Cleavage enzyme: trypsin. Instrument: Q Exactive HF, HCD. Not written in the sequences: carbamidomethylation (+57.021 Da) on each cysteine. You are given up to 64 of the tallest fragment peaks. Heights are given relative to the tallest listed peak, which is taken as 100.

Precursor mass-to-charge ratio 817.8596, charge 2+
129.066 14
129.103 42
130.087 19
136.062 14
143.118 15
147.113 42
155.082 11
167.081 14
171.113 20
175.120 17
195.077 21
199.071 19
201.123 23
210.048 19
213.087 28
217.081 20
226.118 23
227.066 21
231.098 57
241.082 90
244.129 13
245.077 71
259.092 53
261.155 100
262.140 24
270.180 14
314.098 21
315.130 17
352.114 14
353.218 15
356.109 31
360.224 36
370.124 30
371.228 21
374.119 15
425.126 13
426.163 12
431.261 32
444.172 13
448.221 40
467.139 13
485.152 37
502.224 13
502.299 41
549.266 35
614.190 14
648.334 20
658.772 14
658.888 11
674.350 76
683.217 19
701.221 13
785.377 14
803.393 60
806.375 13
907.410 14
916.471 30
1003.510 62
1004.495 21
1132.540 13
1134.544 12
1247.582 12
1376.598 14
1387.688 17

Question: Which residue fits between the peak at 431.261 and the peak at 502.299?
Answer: The distance between the peaks is 71.038, which fits the residue mass of alanine (A), 71.037.

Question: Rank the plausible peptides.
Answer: EEEDESLEGDAAVNK - secure

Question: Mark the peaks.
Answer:
129.10: y1-H2O
130.09: y1-NH3
143.12: int. AV-CO
147.11: y1
171.11: int. AV
199.07: int. ES-H2O
201.12: int. SL
217.08: int. ES
227.07: int. ED-H2O
231.10: a2
241.08: b2-H2O
244.13: y2-NH3
245.08: int. ED
259.09: b2
261.16: y2
315.13: int. GDAA
356.11: int. EED-H2O
360.22: y3
370.12: b3-H2O
374.12: int. EED
431.26: y4
485.15: b4-H2O
502.30: y5
614.19: b5-H2O
674.35: y7
701.22: b6-H2O
785.38: y8-H2O
803.39: y8
916.47: y9
1003.51: y10
1132.54: y11
1247.58: y12
1376.60: y13

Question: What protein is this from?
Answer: SGS domain-containing protein (CELE_D1054.3, Q18949, Caenorhabditis elegans), residues 128 to 142.

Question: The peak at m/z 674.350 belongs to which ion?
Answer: m/z 674.350 is identified as y7, representing the last 7 residues (GDAAVNK), charge 1+.

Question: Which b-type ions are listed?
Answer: b2.